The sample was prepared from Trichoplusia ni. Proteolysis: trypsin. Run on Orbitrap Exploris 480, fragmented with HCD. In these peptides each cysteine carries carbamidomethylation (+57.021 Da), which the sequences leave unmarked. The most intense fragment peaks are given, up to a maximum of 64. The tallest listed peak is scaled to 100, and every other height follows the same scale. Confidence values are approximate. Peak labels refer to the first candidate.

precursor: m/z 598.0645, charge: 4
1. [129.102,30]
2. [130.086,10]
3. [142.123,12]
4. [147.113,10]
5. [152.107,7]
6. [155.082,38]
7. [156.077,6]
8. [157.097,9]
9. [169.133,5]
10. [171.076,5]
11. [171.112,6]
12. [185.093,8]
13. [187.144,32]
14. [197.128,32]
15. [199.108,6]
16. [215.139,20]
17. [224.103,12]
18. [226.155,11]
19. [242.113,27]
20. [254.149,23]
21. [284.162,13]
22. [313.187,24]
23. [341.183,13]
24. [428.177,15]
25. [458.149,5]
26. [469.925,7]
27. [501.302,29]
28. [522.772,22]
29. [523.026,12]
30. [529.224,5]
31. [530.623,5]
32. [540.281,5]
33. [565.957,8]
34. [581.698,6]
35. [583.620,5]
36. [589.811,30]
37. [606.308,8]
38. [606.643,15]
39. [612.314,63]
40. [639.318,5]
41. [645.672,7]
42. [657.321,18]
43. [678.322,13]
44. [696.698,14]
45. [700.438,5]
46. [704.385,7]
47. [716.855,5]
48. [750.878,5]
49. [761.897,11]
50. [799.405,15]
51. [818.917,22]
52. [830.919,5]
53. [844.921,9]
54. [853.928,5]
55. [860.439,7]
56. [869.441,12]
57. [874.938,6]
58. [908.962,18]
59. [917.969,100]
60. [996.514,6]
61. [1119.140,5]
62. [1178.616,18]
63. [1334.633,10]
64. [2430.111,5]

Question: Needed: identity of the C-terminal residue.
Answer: Lysine [K].

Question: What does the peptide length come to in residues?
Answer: Residue count: 23.

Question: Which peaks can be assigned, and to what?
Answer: 147.113: y1 +K, 501.302: y5, 700.438: y7 +AK, 1178.616: y11, 589.811: y11²⁺, 704.385: y13²⁺ +TK, 469.925: y13³⁺, 761.897: y14²⁺ +D, 818.917: y15²⁺ +N, 869.441: y16²⁺ +T, 917.969: y17²⁺ +P, 612.314: y17³⁺, 696.698: y20³⁺ +PGV, 522.772: y20⁴⁺, 215.139: b2 +LT, 129.102: y1-H2O, 130.086: y1-NH3, 860.439: y16-H2O²⁺, 908.962: y17-H2O²⁺, 197.128: b2-H2O, 284.162: b3-H2O, 187.144: a2, 155.082: internal PG, 157.097: internal GV, 171.112: internal PT-CO, 185.093: internal SP, 199.108: internal PT, 224.103: internal SPG-H2O, 226.155: internal KP, 242.113: internal SPG, 254.149: internal PGV, 341.183: internal SPGV, 428.177: internal PTND, 529.224: internal PTNDT, 657.321: internal PTNDTK, 678.322: internal PHDEAK, 523.026: y20⁴⁺ iso1

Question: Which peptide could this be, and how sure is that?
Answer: LTSPGVPTNDTKPHDEAKPGSIK [confident, 99%]